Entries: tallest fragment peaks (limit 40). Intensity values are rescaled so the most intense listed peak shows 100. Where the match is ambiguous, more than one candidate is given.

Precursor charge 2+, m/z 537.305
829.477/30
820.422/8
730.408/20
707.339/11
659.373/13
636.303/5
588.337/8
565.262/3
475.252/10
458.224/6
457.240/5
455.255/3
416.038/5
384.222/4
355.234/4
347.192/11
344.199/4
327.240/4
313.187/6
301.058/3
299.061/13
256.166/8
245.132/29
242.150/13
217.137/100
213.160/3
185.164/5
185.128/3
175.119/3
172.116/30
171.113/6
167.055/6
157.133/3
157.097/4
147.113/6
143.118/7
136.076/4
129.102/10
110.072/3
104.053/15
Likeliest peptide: MIVAAIQAEK, 99%
Formula: C47H84N12O14S; Calculated monoisotopic mass: 1072.5951 Da; Bond coverage: 7 of 9; From protein: Histone H1.0 (H1-0, P07305); Observed mass: 1072.595 Da
Assigned peaks: M immonium = 104.053, y1-H2O = 129.102, int(VA-CO) = 143.118, y1 = 147.113, int(AI-CO) = 157.133, int(VA) = 171.113, int(AI) = 185.128, int(IV-CO) = 185.164, int(IV) = 213.160, a2 = 217.137, int(IQ) = 242.150, b2 = 245.132, int(AIQ) = 313.187, b3 = 344.199, y3 = 347.192, int(IVAA) = 355.234, int(AAIQ) = 384.222, y4-H2O = 457.240, y4-NH3 = 458.224, y4 = 475.252, y5 = 588.337, y6 = 659.373, y7 = 730.408, y8 = 829.477
Further peaks fit a co-eluting peptide: VGVLAASMEAK, 2+, precursor 538.29. Ions: b2 = 157.097, b3 = 256.166, y5 = 565.262, y6 = 636.303, y7 = 707.339, y8 = 820.422

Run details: Species sampled: Homo sapiens. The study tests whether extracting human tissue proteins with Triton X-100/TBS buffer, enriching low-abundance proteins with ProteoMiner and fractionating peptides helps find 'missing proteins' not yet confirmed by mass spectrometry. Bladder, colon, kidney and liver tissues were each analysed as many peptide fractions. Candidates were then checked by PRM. Experimental condition: material: liver tissue; method: LC-MS/MS, Q Exactive HF. Tandem mass spectra were obtained by HCD.